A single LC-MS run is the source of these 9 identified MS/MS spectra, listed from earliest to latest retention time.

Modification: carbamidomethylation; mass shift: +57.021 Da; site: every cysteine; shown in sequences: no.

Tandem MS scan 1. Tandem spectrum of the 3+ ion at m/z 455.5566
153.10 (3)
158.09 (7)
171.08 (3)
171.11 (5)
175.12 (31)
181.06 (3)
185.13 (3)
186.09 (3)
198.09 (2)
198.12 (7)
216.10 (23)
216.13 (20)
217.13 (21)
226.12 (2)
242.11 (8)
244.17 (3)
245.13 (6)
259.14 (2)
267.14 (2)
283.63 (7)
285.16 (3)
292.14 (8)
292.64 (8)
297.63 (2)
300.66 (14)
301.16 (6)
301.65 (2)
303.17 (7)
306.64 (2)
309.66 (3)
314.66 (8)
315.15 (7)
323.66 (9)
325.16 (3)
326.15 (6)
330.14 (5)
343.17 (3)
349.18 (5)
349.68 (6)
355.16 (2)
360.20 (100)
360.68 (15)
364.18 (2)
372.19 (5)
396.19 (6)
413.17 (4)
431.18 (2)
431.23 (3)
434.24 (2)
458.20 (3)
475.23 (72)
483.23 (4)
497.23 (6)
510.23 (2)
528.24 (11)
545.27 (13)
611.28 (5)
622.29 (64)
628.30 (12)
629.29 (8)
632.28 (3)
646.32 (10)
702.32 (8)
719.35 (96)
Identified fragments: 158.09 (y1-NH3), 175.12 (y1), 186.09 (internal GQ), 198.09 (internal SQ-H2O), 198.12 (b2-H2O), 216.10 (internal SQ), 216.13 (b2), 217.13 (internal PF-CO), 245.13 (internal PF), 285.16 (b3-H2O), 303.17 (b3), 314.66 (b6-H2O^2), 315.15 (b6-NH3^2), 323.66 (b6^2), 330.14 (internal SQN), 343.17 (y3-NH3), 360.20 (y3), 372.19 (b7^2), 431.23 (b4), 458.20 (y4-NH3), 475.23 (y4), 528.24 (b5-NH3), 545.27 (b5), 622.29 (y5), 628.30 (b6-H2O), 629.29 (b6-NH3), 646.32 (b6), 702.32 (y6-NH3), 719.35 (y6)
Shortlist:
1. SKSQNTPFDGQR | 99%
Precursor error: -0.1 ppm
Neutral mass: 1363.648 Da
Residues whose order the peaks leave open: S1-K2, G10-Q11

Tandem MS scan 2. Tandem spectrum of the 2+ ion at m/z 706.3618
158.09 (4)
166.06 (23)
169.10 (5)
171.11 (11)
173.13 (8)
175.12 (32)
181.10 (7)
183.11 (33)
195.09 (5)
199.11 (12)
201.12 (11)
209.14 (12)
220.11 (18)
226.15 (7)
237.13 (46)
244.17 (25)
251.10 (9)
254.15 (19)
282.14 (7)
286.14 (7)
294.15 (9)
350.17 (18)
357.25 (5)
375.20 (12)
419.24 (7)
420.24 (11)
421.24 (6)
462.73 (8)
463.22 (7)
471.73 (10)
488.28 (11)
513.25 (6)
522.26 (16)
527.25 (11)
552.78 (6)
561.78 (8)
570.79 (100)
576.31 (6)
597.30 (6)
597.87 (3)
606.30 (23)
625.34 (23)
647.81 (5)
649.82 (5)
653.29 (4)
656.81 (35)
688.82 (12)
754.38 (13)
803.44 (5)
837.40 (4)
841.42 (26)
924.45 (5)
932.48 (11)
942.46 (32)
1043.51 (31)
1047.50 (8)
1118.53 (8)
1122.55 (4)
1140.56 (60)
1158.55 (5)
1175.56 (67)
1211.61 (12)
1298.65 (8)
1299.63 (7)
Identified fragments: 158.09 (y1-NH3), 169.10 (internal AP), 171.11 (internal PT-CO), 173.13 (a2), 175.12 (y1), 181.10 (internal PT-H2O), 183.11 (b2-H2O), 199.11 (internal PT), 201.12 (b2), 244.17 (a3), 254.15 (b3-H2O), 375.20 (y3), 463.22 (y8-NH3^2), 471.73 (y8^2), 488.28 (y4), 513.25 (y9-H2O^2), 522.26 (y9^2), 561.78 (y10-H2O^2), 570.79 (y10^2), 597.30 (y11-H2O^2), 606.30 (y11^2), 625.34 (y5), 649.82 (y12^2), 653.29 (internal PTTSEH), 754.38 (y6), 841.42 (y7), 924.45 (b9), 942.46 (y8), 1043.51 (y9), 1122.55 (y10-H2O), 1140.56 (y10), 1211.61 (y11)
Shortlist:
1. ISAPTTSEHLAER | 99%
Precursor error: -0.9 ppm
Neutral mass: 1410.709 Da
Residues whose order the peaks leave open: A11-E12

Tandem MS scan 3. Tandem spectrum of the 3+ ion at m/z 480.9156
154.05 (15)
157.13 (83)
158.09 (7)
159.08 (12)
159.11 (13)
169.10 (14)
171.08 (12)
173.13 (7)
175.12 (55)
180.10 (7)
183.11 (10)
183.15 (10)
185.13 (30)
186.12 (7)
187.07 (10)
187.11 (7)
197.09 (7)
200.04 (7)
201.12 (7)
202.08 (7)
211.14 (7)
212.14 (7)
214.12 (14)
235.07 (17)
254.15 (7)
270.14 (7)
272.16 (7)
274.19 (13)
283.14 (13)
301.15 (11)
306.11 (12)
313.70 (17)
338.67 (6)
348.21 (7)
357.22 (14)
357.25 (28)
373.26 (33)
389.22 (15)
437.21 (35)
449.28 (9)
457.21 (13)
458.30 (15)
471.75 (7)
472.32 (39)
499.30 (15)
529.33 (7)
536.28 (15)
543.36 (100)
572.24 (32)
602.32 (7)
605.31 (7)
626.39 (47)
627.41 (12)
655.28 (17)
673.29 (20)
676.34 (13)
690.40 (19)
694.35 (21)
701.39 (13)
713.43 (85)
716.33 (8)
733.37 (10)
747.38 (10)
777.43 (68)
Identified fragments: 186.12 (a2), 197.09 (b2-NH3), 214.12 (b2), 283.14 (b3-H2O), 301.15 (b3), 313.70 (y6^2), 357.25 (y3), 458.30 (y4), 529.33 (y5), 605.31 (y12-H2O^2), 626.39 (y6)
Shortlist:
1. VNSVDADNPATPIK | 90%
Precursor error: -0.5 ppm
Neutral mass: 1439.725 Da
Residues whose order the peaks leave open: V1-N2, V4-N8, P12-K14
Further peaks fit a co-eluting peptide: NRADDTAGTVFDR [z=3] - 175.12 (y1), 437.21 (y3), 457.21 (b4), 536.28 (y4), 572.24 (b5), 673.29 (b6), 694.35 (y6)

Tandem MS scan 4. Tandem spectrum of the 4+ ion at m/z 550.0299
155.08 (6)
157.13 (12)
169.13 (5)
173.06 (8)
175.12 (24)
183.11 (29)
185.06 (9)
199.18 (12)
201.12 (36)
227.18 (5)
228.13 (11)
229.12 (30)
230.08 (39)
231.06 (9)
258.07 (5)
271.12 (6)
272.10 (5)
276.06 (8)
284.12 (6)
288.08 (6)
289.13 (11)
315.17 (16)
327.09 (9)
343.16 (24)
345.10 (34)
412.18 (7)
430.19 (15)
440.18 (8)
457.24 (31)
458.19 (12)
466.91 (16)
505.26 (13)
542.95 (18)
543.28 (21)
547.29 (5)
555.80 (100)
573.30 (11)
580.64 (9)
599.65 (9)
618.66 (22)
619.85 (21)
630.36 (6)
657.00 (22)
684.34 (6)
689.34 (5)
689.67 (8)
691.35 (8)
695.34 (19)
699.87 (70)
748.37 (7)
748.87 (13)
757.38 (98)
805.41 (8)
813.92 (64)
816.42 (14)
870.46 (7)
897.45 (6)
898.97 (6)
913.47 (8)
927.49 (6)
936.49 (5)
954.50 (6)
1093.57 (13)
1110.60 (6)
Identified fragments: 155.08 (internal PG), 173.06 (internal DG), 175.12 (y1), 199.18 (internal LI-CO), 201.12 (a2), 227.18 (internal LI), 228.13 (internal GGL), 229.12 (b2), 230.08 (internal DGG), 231.06 (internal DD), 276.06 (internal DC), 284.12 (internal PGE), 288.08 (internal DDG), 289.13 (internal CK), 343.16 (internal DGGL), 345.10 (internal DDGG), 430.19 (a5), 440.18 (b5-H2O), 458.19 (b5), 466.91 (y12^3), 505.26 (y13^3), 542.95 (y14^3), 543.28 (y14^3 isotope), 547.29 (y10-NH3^2), 555.80 (y10^2), 580.64 (y15^3), 599.65 (y16^3), 618.66 (y17^3), 619.85 (y11^2), 657.00 (y18^3), 684.34 (y6-NH3), 691.35 (y12-NH3^2), 695.34 (y19^3), 699.87 (y12^2), 748.37 (y13-H2O^2), 748.87 (b14^2), 757.38 (y13^2), 805.41 (y14-NH3^2), 813.92 (y14^2), 870.46 (y15^2), 897.45 (y8-NH3), 898.97 (y16^2), 927.49 (y17^2), 1093.57 (y10-NH3), 1110.60 (y10)
Shortlist:
1. LDDGGLIDCKPVNVSRPGER | 99%
Precursor error: -2.4 ppm
Neutral mass: 2196.090 Da
Residues whose order the peaks leave open: P11-V14, S15-E19

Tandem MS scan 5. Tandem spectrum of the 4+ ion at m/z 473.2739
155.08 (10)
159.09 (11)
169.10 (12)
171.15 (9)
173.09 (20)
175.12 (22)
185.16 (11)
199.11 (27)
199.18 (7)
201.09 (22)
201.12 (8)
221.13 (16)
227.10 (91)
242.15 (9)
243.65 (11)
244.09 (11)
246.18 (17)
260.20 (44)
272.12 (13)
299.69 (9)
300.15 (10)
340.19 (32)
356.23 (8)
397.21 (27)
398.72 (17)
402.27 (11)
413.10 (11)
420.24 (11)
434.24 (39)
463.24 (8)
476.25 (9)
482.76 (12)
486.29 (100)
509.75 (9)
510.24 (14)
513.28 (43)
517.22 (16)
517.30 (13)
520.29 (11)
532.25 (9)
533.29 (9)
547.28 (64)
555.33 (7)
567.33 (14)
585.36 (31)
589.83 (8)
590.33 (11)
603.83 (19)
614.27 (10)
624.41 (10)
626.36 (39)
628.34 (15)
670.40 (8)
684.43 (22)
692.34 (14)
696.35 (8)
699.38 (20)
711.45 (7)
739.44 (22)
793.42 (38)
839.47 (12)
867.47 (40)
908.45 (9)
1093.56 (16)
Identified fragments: 243.65 (y4^2), 260.20 (y2), 300.15 (internal LDA), 340.19 (internal PEI), 398.72 (b7^2), 434.24 (b8^2), 482.76 (b9^2), 486.29 (y4), 547.28 (b10^2), 585.36 (y5), 603.83 (b11^2), 628.34 (b5), 684.43 (y6), 699.38 (b6), 839.47 (a8), 867.47 (b8), 1093.56 (b10)
Shortlist:
1. KRDLDAPAPEIVVPELK | 99%
Precursor error: +2.3 ppm
Neutral mass: 1889.066 Da
Residues whose order the peaks leave open: K1-D5, P14-E15, L16-K17
Further peaks fit a co-eluting peptide: AGRLDLLLQDPETYKR [z=4] - 175.12 (y1), 513.28 (b5), 567.33 (y4), 626.36 (b6), 739.44 (b7), 793.42 (y6), 908.45 (y7)

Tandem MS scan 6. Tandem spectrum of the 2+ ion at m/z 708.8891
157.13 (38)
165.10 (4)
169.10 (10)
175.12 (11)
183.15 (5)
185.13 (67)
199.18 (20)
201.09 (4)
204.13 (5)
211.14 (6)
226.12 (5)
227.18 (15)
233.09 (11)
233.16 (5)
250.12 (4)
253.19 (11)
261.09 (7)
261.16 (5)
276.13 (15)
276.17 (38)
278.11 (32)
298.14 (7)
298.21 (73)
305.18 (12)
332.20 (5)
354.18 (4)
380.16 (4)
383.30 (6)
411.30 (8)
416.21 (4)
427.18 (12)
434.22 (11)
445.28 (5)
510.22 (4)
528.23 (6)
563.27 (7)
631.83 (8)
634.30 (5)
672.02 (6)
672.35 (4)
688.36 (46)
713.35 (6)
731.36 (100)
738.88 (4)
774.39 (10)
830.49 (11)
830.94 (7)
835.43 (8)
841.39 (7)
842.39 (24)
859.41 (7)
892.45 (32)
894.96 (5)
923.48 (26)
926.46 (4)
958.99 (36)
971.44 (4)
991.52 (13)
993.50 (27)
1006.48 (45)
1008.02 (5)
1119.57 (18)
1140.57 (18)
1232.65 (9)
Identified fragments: 157.13 (a2), 169.10 (internal PA), 185.13 (b2), 199.18 (internal IL-CO), 201.09 (internal AE), 204.13 (y2), 226.12 (internal QP), 227.18 (internal IL), 233.16 (internal IF-CO), 261.16 (internal IF), 276.13 (internal FQ), 298.14 (internal PAE), 298.21 (b3), 305.18 (y3), 383.30 (a4), 411.30 (b4), 416.21 (y4-H2O), 427.18 (internal PAEE), 434.22 (y4), 528.23 (internal PAEET), 563.27 (y5), 634.30 (y6), 713.35 (y7-H2O), 731.36 (y7), 842.39 (y8-NH3), 859.41 (y8), 1006.48 (y9), 1119.57 (y10), 1232.65 (y11)
Shortlist:
1. AILIFQPAEETGK | 99%
Precursor error: -1.7 ppm
Neutral mass: 1415.764 Da
Residues whose order the peaks leave open: A1-I2, G12-K13
Further peaks fit a co-eluting peptide: YNFTGFPVTDTR [z=2] - 175.12 (y1), 276.17 (y2), 278.11 (b2), 688.36 (y6), 835.43 (y7), 892.45 (y8), 993.50 (y9), 1140.57 (y10)

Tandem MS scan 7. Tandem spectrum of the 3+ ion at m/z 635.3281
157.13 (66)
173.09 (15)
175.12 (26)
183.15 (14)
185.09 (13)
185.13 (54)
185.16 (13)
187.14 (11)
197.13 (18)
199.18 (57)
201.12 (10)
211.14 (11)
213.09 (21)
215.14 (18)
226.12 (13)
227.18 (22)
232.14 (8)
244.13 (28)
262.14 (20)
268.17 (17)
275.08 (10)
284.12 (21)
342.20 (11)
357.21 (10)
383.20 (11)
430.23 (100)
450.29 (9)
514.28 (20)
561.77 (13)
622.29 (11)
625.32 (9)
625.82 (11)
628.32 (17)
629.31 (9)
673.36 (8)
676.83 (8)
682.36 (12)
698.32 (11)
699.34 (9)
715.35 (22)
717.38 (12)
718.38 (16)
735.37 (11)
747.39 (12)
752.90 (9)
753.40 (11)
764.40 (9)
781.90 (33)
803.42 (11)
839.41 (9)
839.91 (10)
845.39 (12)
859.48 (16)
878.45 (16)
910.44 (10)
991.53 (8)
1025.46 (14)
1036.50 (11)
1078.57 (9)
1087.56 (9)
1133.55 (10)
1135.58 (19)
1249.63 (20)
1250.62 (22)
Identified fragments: 199.18 (a2), 227.18 (b2), 244.13 (y2-H2O), 262.14 (y2), 268.17 (internal PLG), 284.12 (internal PAD), 342.20 (b3), 430.23 (y4), 676.83 (y13^2), 781.90 (y15^2), 839.41 (y16^2), 839.91 (y16^2 isotope), 1036.50 (y10)
Shortlist:
1. ILDPLGMKDTGFSVPADK | 90%
Precursor error: -7.2 ppm
Neutral mass: 1902.962 Da
Residues whose order the peaks leave open: P4-L5, G6-K8, D9-V14, P15-A16, D17-K18
Further peaks fit a co-eluting peptide: ALLTAALNGSLNNAEFRK [z=3] - 185.13 (b2), 764.40 (y6), 878.45 (y7), 991.53 (y8), 1078.57 (y9), 1135.58 (y10), 1249.63 (y11)

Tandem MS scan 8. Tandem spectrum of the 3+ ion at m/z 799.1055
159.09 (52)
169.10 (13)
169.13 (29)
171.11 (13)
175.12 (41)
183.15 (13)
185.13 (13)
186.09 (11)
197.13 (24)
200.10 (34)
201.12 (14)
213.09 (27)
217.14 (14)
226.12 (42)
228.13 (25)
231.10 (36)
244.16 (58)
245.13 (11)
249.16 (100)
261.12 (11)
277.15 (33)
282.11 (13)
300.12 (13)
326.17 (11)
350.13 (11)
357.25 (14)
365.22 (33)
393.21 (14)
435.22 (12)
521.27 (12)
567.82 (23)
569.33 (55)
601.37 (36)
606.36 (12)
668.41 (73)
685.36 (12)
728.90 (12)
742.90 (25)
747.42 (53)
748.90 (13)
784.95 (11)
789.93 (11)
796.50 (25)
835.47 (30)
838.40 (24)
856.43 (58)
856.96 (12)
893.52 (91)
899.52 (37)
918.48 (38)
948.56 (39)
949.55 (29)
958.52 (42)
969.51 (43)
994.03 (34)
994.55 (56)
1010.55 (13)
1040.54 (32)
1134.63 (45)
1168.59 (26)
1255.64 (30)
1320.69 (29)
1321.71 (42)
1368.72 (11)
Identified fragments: 601.37 (y6), 748.90 (b13^2), 838.40 (b7-H2O), 856.43 (b7), 899.52 (y9), 969.51 (b8), 1010.55 (y10-NH3), 1040.54 (b9), 1168.59 (b10), 1255.64 (b11), 1368.72 (b12)
Shortlist:
1. EAQERIEIAQSLQNALGQVGIK | 90%
Precursor error: +3.3 ppm
Neutral mass: 2394.295 Da
Residues whose order the peaks leave open: E1-E7, N14-L16, G17-K22

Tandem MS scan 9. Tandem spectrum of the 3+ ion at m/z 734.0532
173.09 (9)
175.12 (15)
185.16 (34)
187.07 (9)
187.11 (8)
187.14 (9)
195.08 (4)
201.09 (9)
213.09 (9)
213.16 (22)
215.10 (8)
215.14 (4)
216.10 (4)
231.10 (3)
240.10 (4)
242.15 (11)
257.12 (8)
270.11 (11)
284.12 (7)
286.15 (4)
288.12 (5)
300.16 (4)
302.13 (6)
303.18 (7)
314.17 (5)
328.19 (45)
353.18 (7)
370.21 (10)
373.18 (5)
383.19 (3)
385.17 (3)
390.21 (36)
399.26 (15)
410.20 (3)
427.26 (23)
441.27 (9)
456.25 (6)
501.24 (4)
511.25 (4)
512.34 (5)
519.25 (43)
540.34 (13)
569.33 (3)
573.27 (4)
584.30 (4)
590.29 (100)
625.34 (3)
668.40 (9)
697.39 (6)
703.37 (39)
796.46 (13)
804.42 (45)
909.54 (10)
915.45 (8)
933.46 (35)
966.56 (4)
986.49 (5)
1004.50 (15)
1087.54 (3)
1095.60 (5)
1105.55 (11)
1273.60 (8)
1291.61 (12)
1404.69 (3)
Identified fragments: 173.09 (internal TA), 175.12 (y1), 185.16 (a2), 187.07 (internal GE), 187.11 (internal VD-CO), 187.14 (internal TL-CO), 201.09 (internal AE), 213.09 (internal ET-H2O), 213.16 (b2), 215.10 (internal VD), 215.14 (internal TL), 216.10 (internal SQ), 231.10 (internal ET), 242.15 (internal LQ), 257.12 (internal QQ), 270.11 (internal GET-H2O), 284.12 (internal ETA-H2O), 286.15 (y2-NH3), 288.12 (internal GET), 300.16 (internal LGE), 302.13 (internal ETA), 303.18 (y2), 314.17 (internal VDV), 328.19 (b3), 370.21 (internal LQQ), 373.18 (y3-NH3), 390.21 (y3), 399.26 (a4), 427.26 (b4), 456.25 (internal DVLQ), 501.24 (y4-H2O), 512.34 (a5), 519.25 (y4), 540.34 (b5), 573.27 (y5-NH3), 590.29 (y5), 668.40 (b6), 703.37 (y6), 796.46 (b7), 804.42 (y7), 909.54 (b8), 915.45 (y8-H2O), 933.46 (y8), 966.56 (b9), 986.49 (y9-H2O), 1004.50 (y9), 1087.54 (y10-H2O), 1095.60 (b10), 1105.55 (y10), 1273.60 (y12-H2O), 1291.61 (y12), 1404.69 (y13)
Shortlist:
1. LVDVLQQLGETAETLAESQR | 99%
Precursor error: -0.2 ppm
Neutral mass: 2199.138 Da
Residues whose order the peaks leave open: L1-V2

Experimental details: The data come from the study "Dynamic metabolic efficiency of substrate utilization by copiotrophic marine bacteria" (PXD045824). Species in the dataset: Alteromonas macleodii and Ruegeria pomeroyi DSS-3. For digestion, trypsin was used. Mass spectrometer used: Orbitrap Fusion.